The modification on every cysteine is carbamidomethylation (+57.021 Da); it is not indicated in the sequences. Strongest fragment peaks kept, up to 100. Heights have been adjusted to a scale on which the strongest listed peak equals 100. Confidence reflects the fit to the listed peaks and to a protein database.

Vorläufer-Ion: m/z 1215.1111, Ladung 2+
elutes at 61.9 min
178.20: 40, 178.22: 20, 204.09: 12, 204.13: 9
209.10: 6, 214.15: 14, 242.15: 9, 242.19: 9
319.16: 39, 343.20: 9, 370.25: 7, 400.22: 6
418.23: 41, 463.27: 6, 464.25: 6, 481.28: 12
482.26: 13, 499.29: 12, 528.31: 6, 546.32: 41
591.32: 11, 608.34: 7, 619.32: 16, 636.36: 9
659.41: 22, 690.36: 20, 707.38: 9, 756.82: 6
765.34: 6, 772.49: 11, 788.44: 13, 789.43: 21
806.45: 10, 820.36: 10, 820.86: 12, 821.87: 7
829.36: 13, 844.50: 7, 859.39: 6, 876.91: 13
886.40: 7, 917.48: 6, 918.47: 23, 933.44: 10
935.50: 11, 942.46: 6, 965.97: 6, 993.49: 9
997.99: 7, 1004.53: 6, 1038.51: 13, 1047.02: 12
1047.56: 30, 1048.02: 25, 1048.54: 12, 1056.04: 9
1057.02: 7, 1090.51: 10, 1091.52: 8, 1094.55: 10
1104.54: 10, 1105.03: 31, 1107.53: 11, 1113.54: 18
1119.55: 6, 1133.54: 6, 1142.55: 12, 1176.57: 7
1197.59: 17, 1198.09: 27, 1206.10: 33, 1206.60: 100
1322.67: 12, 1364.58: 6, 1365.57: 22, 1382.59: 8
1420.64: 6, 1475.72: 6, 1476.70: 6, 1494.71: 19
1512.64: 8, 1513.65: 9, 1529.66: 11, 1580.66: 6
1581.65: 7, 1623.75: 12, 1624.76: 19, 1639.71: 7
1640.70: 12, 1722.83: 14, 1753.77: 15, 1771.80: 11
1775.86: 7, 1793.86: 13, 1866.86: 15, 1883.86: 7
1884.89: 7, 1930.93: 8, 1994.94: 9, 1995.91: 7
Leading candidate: QLKEHAVEGDCDFQLLKVN(deam)GK - 99%
PTMs: deamidation on N19
Bond coverage: 16 of 20
Ions assigned: 1206.60 is p-NH3++; 418.23 is y4; 546.32 is y5; 319.16 is y3; 1206.10 is p-H2O++; 1105.03 is b19-NH3++; 918.47 is b8-NH3; 1365.57 is b12-NH3; 659.41 is y6; 789.43 is b7-NH3; 690.36 is b6-NH3; 1494.71 is y13; 1624.76 is y14 isotope; 1113.54 is b19++; 619.32 is b5-NH3; 1753.77 is b15-NH3; 1866.86 is b16-NH3; 1722.83 is y15; 214.15 is a2; 829.36 is b14++; 482.26 is b4-NH3; 1793.86 is y16; 876.91 is b15-H2O++; 788.44 is b7-H2O; 820.86 is b14-NH3++; 1322.67 is y11; 1142.55 is y20-NH3++; 481.28 is b4-H2O; 499.29 is b4; 1640.70 is b14-NH3; 1623.75 is y14; 1047.02 is b18-H2O++; 772.49 is y7; 1107.53 is b10; 1529.66 is b13; 935.50 is b8; 1090.51 is b10-NH3; 1104.54 is b19-H2O++; 933.44 is b16-H2O++; 820.36 is b14-H2O++; 806.45 is b7; 1094.55 is y19++; 242.15 is b2; 242.19 is LK internal; 636.36 is b5; 1994.94 is b17-NH3; 1056.04 is b18++; 343.20 is KVN(deam) internal; 1513.65 is b13-NH3 isotope; 204.13 is y2; 707.38 is b6; 1930.93 is y17; 1382.59 is b12; 1512.64 is b13-NH3; 997.99 is b17-NH3++; 1775.86 is y16-H2O; 1639.71 is b14-H2O; 370.25 is b3; 765.34 is b13++; 1133.54 is b20-NH3++; 917.48 is b8-H2O; 1364.58 is b12-H2O; 209.10 is HA internal; 1476.70 is y13-H2O; 965.97 is y17++; 756.82 is b13-NH3++; 942.46 is b16++

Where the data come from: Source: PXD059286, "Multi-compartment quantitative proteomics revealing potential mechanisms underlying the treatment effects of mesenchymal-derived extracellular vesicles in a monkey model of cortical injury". Source organism: Macaca mulatta. High Select depletion of abundant plasma proteins, detergent-cocktail extraction, precipitation and on-pellet trypsin digestion (SEPOD); nano-LC on 65 cm CSH C18 column, 180 min gradient, Orbitrap Fusion Lumos DDA, 240k MS1, HCD MS2 in Orbitrap. The sample: material: depleted plasma; health: cortical injury of primary motor cortex; time: 14 days after injury (before second infusion). Proteins were proteolysed with trypsin. Recorded with HCD fragmentation (instrument: Orbitrap Fusion Lumos).